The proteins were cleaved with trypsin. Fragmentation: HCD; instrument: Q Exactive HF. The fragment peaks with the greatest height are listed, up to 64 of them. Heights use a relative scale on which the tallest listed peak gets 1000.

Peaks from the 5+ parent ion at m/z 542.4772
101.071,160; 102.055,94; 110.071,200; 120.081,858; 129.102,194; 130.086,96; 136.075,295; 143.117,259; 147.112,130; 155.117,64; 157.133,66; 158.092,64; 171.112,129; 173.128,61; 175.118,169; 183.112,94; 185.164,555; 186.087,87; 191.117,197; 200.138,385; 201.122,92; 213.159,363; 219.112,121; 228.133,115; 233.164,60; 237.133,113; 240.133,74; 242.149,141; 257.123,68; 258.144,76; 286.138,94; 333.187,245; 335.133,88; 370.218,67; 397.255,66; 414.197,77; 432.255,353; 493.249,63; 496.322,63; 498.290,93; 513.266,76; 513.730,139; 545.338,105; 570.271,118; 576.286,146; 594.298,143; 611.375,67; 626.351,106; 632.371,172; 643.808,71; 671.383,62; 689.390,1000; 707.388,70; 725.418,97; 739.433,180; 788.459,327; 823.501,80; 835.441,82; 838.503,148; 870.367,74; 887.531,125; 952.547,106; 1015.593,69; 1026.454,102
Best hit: VHNAATIAGIAFANAFLGVC[Carbamidomethyl]HSMAHK
How sure: 0.90
Other possibilities: -
Modifications: carbamidomethylation on C20
Explained intensity: 27%
Order not fixed by the main ion series: V1-H2, N3-A5, A8-G9, I10-A15, G18-V19, C20-H25
Fragment annotation:
101.071,160 [none]; 102.055,94 [none]; 110.071,200 [imm. H]; 120.081,858 [imm. F]; 129.102,194 [y1-H2O]; 130.086,96 [y1-NH3]; 136.075,295 [none]; 143.117,259 [none]; 147.112,130 [y1]; 155.117,64 [none]; 157.133,66 [none]; 158.092,64 [none]; 171.112,129 [none]; 173.128,61 [none]; 175.118,169 [none]; 183.112,94 [none]; 185.164,555 [none]; 186.087,87 [none]; 191.117,197 [none]; 200.138,385 [none]; 201.122,92 [none]; 213.159,363 [none]; 219.112,121 [none]; 228.133,115 [none]; 233.164,60 [none]; 237.133,113 [b2]; 240.133,74 [none]; 242.149,141 [int. IAG]; 257.123,68 [int. NAA]; 258.144,76 [none]; 286.138,94 [none]; 333.187,245 [none]; 335.133,88 [none]; 370.218,67 [none]; 397.255,66 [none]; 414.197,77 [none]; 432.255,353 [none]; 493.249,63 [b5]; 496.322,63 [none]; 498.290,93 [none]; 513.266,76 [none]; 513.730,139 [y9++]; 545.338,105 [none]; 570.271,118 [y10++]; 576.286,146 [b6-H2O]; 594.298,143 [b6]; 611.375,67 [none]; 626.351,106 [none]; 632.371,172 [none]; 643.808,71 [y11++]; 671.383,62 [none]; 689.390,1000 [none]; 707.388,70 [b7]; 725.418,97 [none]; 739.433,180 [none]; 788.459,327 [none]; 823.501,80 [none]; 835.441,82 [b9]; 838.503,148 [none]; 870.367,74 [y7]; 887.531,125 [none]; 952.547,106 [none]; 1015.593,69 [none]; 1026.454,102 [y9]